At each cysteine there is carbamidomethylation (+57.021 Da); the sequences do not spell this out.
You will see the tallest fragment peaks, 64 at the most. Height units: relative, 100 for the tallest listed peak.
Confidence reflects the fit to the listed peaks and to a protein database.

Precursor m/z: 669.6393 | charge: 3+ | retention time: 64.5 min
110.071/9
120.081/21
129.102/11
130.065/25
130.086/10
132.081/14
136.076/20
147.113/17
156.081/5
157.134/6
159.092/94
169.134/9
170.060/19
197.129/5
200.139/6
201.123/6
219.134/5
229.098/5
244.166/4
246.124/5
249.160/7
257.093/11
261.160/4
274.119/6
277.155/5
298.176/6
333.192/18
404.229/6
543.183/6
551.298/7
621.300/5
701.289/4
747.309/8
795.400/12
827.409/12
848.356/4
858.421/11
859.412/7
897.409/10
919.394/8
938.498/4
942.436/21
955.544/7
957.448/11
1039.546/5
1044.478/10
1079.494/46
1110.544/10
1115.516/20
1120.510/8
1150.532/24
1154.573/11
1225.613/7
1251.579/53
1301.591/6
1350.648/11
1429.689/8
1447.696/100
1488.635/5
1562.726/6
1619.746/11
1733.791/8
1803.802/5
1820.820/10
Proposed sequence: WSNGDPVTAHDFEFAWK (confidence 0.99)
Modified residues: none | Chemical formula: C94H123N23O27 | Theoretical neutral mass: 2005.8959 Da | Precursor error: +0.1 ppm | Share of listed intensity explained: 64% | Measured neutral mass: 2005.896 Da | Residues the ladder does not order: F12-E13
Fragment annotation:
ion	m/z
y1	147.11
y2	333.19
y3	404.23
y4	551.30
y6	827.41
y7	942.44
y8	1079.49
y9	1150.53
y10	1251.58
y11	1350.65
y12	1447.70
y13	1562.73
y14	1619.75
y15	1733.79
y16	1820.82
b2	274.12
y1-H2O	129.10
y1-NH3	130.09
y12-H2O	1429.69
y16-NH3	1803.80
b5-NH3	543.18
a2	246.12
internal-PV-CO	169.13
internal-PV	197.13
internal-VT	201.12
internal-PVT	298.18
internal-PVTAHD	621.30
imm. H	110.07
imm. F	120.08
imm. W	159.09

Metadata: Digest: trypsin. The mass spectrometer used for acquisition was Orbitrap Exploris 480.